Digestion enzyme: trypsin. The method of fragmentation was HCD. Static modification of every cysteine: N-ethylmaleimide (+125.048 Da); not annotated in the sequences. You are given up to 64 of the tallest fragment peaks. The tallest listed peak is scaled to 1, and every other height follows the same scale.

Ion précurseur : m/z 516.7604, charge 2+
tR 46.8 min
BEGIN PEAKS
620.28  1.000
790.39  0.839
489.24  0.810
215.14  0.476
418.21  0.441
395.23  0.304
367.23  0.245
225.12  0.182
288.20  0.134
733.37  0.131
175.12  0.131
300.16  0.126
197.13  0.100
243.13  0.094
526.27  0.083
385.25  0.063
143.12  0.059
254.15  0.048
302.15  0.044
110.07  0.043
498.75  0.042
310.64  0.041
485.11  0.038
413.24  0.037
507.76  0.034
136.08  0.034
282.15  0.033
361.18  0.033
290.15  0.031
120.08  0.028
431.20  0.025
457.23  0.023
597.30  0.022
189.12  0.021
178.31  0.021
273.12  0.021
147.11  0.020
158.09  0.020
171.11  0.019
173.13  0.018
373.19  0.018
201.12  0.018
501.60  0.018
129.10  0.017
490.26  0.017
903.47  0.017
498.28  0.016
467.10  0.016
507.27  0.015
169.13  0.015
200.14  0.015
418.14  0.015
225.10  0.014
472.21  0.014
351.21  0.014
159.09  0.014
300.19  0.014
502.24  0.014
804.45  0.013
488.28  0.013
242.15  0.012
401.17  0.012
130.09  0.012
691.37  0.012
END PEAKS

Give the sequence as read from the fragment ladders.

The precursor at m/z 516.7604 with charge 2+ has a neutral mass of 1031.506 Da.

y ladder, read from the C-terminal end, beginning with water plus a proton (19.018):
y1 175.12: +156.10 = R
y2 290.15: +115.03 = D
y3 361.18: +71.03 = A
y4 418.21: +57.03 = G
y5 489.24: +71.03 = A
y6 620.28: +131.04 = M
y7 733.37: +113.09 = L/I
y8 790.39: +57.02 = G
y9 903.47: +113.08 = L/I
Remaining mass between the last y ion and MH+: 129.04 = E

Here is the b series, read from the N-terminus and starting from a proton (1.007):
b2 243.13: +242.12 = a mass that would fit E + L/I, or K + N
b3 300.16: +57.03 = G
b4 413.24: +113.08 = L/I

With a calculated mass of 1031.507 Da, ELGLMAGADR is the matched peptide. The mass differences alone cannot distinguish L from I.

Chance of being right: 99%
Ions assigned: y6 at 620.28, y8 at 790.39, y5 at 489.24, a2 at 215.14, y4 at 418.21, b4-H2O at 395.23, b2-H2O at 225.12, y7 at 733.37, y1 at 175.12, b3 at 300.16, b2 at 243.13, b5-H2O at 526.27, a4 at 385.25, LG-CO internal at 143.12, GLM internal at 302.15, y6(2+) at 310.64, b4 at 413.24, precursor-H2O(2+) at 507.76, b3-H2O at 282.15, y3 at 361.18, y2 at 290.15, b6-H2O at 597.30, y2-NH3 at 273.12, y1-NH3 at 158.09, LG internal at 171.11, GLMA internal at 373.19, y9 at 903.47, y5-NH3 at 472.21